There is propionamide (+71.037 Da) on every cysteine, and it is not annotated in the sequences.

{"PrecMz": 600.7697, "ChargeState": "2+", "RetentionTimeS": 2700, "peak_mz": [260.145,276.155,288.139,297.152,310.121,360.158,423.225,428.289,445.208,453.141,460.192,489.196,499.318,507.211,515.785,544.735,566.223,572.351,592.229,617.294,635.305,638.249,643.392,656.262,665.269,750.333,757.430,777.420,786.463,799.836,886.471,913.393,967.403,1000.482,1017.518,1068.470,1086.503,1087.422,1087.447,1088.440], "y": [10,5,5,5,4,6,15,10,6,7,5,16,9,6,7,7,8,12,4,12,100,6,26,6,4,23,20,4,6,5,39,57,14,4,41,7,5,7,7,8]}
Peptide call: LCYDPDFEK (prob. 99%)
Molecular formula: C54H77N11O18S; Monoisotopic mass: 1199.5169 Da; Mass error: +6.6 ppm; Share of listed intensity explained: 49%; Cleavages seen: 6 of 8; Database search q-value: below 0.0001; Neutral mass: 1199.525 Da
Explained peaks: 276.155 y2 +EK; 423.225 y3 +F; 635.305 y5 +PD; 750.333 y6 +D; 913.393 y7 +Y; 1087.447 y8 +C; 288.139 b2 +LC; 566.223 b4 +YD; 617.294 y5-H2O; 260.145 a2; 360.158 internal-PDF; 453.141 internal-CYD; 489.196 internal-PDFE

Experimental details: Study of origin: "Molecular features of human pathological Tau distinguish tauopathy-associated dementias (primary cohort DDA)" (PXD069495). This one is from Homo sapiens. Conditions of this sample: material: cerebral cortex; clinical group: Alzheimer disease; extract: sarkosyl-insoluble fraction. Protein cleavage by trypsin. Instrument used: timsTOF Pro.